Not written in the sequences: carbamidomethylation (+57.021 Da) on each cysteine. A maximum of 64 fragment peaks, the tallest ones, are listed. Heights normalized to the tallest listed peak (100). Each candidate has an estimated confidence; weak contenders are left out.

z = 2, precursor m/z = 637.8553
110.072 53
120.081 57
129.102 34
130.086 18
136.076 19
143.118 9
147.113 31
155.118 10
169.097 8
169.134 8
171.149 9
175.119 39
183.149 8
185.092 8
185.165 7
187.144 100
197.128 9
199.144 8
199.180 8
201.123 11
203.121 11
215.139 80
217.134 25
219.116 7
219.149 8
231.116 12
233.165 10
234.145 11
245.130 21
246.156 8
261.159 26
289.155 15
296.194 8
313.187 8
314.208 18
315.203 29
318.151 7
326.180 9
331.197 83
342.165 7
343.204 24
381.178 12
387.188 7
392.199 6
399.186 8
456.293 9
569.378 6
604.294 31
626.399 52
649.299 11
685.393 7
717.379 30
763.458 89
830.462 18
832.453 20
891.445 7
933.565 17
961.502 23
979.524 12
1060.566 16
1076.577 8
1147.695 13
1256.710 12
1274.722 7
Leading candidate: TLVMLLGTDPSK, 0.99
Modified residues: none
Elemental formula: C56H99N13O18S
Calculated monoisotopic mass: 1273.6952 Da
Precursor mass error: +0.7 ppm
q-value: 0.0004
Observed mass: 1273.696 Da
Explained peaks:
129.102 y1-H2O
130.086 y1-NH3
147.113 y1
187.144 a2
197.128 b2-H2O
215.139 b2
234.145 y2
296.194 b3-H2O
313.187 y3-H2O
314.208 b3
331.197 y3
387.188 internal-LGTD
604.294 y6
717.379 y7
830.462 y8
961.502 y9
1060.566 y10

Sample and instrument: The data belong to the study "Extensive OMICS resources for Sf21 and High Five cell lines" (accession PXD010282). Species listed for the study: Spodoptera frugiperda and Trichoplusia ni. Experimental condition: strain: Sf21; material: cells; extract: tryptic peptides, high pH reversed-phase prefractionated; method: MaxQuant Andromeda peak list, HCD FTMS. Proteolysis: trypsin. Processing: isotope clusters collapsed and converted to charge 1; other peaks left as measured.